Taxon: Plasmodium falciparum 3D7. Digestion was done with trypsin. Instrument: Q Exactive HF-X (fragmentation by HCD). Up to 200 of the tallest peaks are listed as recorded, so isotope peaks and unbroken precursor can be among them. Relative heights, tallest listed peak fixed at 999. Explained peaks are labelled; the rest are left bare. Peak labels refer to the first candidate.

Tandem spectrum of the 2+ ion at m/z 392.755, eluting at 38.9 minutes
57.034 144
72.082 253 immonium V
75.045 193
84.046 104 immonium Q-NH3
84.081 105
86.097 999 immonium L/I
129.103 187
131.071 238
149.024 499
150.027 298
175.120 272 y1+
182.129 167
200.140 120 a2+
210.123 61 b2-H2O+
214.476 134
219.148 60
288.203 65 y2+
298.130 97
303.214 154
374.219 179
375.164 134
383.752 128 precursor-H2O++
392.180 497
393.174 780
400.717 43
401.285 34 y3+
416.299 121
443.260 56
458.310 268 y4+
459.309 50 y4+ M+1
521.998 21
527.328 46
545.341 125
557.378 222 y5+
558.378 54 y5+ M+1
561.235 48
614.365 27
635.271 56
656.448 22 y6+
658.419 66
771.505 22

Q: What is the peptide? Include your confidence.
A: QVVGILR 0.99

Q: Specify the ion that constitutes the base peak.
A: For m/z 86.097, the assignment is immonium L/I: the immonium ion of leucine or isoleucine.